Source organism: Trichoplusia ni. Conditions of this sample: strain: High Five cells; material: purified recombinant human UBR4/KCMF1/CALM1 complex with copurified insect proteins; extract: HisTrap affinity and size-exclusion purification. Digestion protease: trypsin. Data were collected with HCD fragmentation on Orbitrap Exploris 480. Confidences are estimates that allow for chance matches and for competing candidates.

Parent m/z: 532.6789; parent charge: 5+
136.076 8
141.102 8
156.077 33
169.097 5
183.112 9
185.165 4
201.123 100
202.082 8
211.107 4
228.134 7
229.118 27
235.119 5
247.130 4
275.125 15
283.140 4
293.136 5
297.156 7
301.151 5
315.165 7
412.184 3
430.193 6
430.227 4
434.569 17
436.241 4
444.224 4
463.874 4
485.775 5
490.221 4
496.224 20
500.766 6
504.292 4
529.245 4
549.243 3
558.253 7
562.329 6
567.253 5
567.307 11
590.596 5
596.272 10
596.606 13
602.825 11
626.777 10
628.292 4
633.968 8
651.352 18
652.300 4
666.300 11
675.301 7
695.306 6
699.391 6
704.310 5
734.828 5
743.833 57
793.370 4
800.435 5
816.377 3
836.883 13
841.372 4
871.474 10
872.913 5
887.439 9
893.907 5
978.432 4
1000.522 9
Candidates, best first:
- AGC[Carbamidomethyl]ETRLVLVDGSPAYVATHTTRGK: 90%
Modified residues: carbamidomethylation on C3
Formula: C113H187N35O37S
Calculated mass: 2658.3548 Da
Cleavages seen: 10 of 24
Protein's organism: Trichoplusia ni
Precursor neutral mass: 2658.358 Da
Identified fragments: 136.076 -> imm Y, 434.569 -> y12+++, 436.241 -> y8++, 444.224 -> b8++, 485.775 -> y9++, 500.766 -> b9++, 562.329 -> y5+, 567.307 -> y10++, 602.825 -> y11++, 651.352 -> y12++, 699.391 -> y6+, 800.435 -> y7+, 871.474 -> y8+, 887.439 -> b8+, 1000.522 -> b9+